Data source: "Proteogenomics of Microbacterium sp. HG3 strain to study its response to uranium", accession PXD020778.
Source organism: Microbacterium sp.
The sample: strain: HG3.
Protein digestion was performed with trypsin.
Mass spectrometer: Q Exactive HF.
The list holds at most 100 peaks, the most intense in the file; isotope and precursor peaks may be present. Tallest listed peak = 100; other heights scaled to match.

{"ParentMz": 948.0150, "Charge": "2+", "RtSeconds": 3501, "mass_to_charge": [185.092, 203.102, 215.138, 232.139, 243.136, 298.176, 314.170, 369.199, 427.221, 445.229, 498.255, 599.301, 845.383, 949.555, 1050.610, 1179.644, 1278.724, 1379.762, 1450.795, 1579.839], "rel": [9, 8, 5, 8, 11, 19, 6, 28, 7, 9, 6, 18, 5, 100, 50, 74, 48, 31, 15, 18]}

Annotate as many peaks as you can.
185.092 = b2-H2O | 203.102 = b2 | 215.138 = internal-TI | 232.139 = y2 | 298.176 = b3-H2O | 314.170 = internal-IEA | 369.199 = y3 | 427.221 = b4-H2O | 445.229 = b4 | 498.255 = b5-H2O | 599.301 = b6-H2O | 1050.610 = y10 | 1179.644 = y11 | 1278.724 = y12 | 1379.762 = y13 | 1450.795 = y14 | 1579.839 = y15

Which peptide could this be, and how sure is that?
TTIEATVETPGTILVHGR (high)